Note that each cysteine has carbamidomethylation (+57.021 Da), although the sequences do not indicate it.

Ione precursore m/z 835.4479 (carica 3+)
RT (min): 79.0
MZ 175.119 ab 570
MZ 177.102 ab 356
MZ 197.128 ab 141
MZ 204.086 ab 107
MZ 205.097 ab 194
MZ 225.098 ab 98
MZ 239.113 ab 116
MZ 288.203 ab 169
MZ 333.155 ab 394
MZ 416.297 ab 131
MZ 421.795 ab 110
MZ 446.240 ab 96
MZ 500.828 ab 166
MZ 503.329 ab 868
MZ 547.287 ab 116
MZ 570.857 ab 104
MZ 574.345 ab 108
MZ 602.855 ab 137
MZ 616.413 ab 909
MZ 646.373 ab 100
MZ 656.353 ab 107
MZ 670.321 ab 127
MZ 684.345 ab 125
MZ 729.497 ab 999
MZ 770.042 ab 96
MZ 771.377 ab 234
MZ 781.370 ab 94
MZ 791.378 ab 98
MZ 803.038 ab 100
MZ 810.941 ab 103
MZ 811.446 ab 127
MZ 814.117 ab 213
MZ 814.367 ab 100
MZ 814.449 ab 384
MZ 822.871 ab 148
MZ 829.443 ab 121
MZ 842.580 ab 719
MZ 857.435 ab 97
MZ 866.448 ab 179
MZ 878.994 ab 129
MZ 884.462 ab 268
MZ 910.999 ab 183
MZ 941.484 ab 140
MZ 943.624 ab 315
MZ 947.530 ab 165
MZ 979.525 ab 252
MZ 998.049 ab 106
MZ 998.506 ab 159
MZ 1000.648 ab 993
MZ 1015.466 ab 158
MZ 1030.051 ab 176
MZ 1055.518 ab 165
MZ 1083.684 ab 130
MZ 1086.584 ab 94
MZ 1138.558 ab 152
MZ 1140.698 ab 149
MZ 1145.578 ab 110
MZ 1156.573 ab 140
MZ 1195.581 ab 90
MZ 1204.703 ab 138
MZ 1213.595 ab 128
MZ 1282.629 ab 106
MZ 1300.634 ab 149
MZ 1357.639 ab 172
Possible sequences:
1. GFQLTHSLGGGTGSGM[+15.9949]GTLLISKIR - 50%
2. GFQLTHSLGGGTGSGM[+15.9949]GTLLLSKIR - 50%
The sequence fits with Ile and with Leu.
Peaks accounted for (best match):
y6 729.497
y9 1000.648
y5 616.413
y4 503.329
y7 842.580
y1 175.119
b3 333.155
precursor-CH4SO³⁺ isotope 814.449
a2 177.102
y8 943.624
b8 884.462
y20²⁺ 979.525
b7 771.377
precursor-CH4SO³⁺ 814.117
b2 205.097
y19²⁺ 910.999
b8-H2O 866.448
y21²⁺ 1030.051
b15 1357.639
y2 288.203
y9²⁺ 500.828
b11 1055.518
y20-CH4SO²⁺ 947.530
b10 998.506
b12-H2O 1138.558
b14 1300.634
b18-H2O²⁺ 822.871
b9 941.484
b12 1156.573
y11 1204.703
y11²⁺ 602.855
y3 416.297
y10-CH4SO 1083.684
y19-CH4SO²⁺ 878.994
b13 1213.595
b15-H2O²⁺ 670.321
y17²⁺ isotope 811.446
b6 684.345
precursor-H2O³⁺ 829.443
b5 547.287
internal TH 239.113
y7²⁺ 421.795
y10²⁺ 574.345
a6 656.353
y21-CH4SO²⁺ 998.049
y11-CH4SO²⁺ 570.857
y17²⁺ 810.941
y12²⁺ 646.373
internal HS 225.098
b4 446.240
y22²⁺ 1086.584
b13-H2O 1195.581

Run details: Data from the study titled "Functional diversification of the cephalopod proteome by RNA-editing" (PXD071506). Species listed for the study: Homo sapiens and Doryteuthis pealeii. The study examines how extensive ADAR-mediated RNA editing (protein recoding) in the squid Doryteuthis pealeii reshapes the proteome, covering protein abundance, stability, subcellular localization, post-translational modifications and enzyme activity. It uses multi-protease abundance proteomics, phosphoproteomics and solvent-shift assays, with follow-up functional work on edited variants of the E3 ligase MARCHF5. The protease used was trypsin. MS/MS on Orbitrap Exploris 480, fragmentation by HCD.